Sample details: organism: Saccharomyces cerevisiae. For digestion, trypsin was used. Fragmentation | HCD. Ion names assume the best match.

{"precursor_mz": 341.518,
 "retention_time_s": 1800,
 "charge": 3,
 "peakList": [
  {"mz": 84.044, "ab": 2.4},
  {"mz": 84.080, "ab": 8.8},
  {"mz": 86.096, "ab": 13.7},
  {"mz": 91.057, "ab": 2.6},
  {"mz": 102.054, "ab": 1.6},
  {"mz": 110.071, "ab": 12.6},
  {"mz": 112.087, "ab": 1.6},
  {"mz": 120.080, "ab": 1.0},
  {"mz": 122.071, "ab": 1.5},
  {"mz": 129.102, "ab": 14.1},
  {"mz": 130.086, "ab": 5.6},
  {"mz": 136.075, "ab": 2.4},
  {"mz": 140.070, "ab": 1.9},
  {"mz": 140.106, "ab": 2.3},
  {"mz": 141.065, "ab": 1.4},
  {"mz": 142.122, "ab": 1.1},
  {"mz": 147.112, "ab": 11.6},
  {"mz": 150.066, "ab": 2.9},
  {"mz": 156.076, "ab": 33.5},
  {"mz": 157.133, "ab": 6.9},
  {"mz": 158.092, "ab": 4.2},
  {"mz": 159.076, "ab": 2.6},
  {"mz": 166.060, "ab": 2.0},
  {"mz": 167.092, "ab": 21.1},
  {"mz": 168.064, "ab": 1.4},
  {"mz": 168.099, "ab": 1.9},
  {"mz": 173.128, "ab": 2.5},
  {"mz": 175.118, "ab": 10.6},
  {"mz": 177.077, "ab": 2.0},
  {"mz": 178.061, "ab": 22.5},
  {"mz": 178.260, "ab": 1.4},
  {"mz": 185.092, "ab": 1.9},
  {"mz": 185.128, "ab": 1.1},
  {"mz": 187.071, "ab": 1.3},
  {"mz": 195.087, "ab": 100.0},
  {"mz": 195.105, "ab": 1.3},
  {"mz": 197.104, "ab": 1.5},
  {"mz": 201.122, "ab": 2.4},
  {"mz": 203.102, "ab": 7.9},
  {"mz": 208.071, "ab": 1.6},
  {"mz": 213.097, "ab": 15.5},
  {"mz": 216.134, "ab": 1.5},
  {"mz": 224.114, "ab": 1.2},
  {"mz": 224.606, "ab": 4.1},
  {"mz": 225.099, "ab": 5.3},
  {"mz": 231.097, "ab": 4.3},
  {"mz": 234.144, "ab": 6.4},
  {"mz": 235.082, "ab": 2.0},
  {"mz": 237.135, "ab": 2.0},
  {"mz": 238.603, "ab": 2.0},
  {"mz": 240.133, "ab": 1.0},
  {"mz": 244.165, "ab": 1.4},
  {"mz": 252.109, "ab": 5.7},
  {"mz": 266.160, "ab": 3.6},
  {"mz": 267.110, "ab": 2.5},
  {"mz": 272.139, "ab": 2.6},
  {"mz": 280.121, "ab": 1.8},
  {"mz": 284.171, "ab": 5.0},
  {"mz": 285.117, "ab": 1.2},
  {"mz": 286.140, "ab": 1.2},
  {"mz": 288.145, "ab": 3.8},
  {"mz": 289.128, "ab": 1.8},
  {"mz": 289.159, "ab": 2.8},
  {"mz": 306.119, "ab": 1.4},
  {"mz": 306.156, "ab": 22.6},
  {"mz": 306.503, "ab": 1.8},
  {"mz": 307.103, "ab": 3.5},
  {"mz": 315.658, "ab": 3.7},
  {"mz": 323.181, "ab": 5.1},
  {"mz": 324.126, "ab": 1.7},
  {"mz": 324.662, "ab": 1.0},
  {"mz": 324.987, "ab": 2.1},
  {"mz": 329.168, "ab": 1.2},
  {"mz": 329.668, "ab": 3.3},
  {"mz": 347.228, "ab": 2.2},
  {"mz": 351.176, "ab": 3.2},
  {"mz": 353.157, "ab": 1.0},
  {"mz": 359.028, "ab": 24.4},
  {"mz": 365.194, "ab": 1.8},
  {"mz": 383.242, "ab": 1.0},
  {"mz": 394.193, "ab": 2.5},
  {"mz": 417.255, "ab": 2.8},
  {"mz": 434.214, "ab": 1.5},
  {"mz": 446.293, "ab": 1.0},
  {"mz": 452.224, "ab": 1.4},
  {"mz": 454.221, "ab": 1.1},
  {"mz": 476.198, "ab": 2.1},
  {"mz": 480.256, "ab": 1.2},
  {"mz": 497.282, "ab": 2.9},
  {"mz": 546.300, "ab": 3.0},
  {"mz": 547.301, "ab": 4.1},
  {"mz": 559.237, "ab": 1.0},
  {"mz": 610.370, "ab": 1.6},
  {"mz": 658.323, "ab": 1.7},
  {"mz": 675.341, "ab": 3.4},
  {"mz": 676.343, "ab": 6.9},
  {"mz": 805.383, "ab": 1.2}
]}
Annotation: 147.112 = y1; 234.144 = y2; 347.228 = y3; 446.293 = y4; 225.099 = b2; 476.198 = b5; 238.603 = b5(2+); 289.128 = b6(2+); 129.102 = y1-H2O; 130.086 = y1-NH3; 216.134 = y2-H2O; 559.237 = b6-H2O; 280.121 = b6-H2O(2+); 197.104 = a2; 84.080 = imm. K-NH3; 86.096 = imm. L/I; 110.071 = imm. H
Candidate: SHGGHTVISK
Confidence in the match: probable
Modified residues: none
Theoretical neutral mass: 1021.5305 Da
Intensity explained: 18%
Bond coverage: 6 of 9
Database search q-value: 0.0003
Precursor neutral mass: 1021.532 Da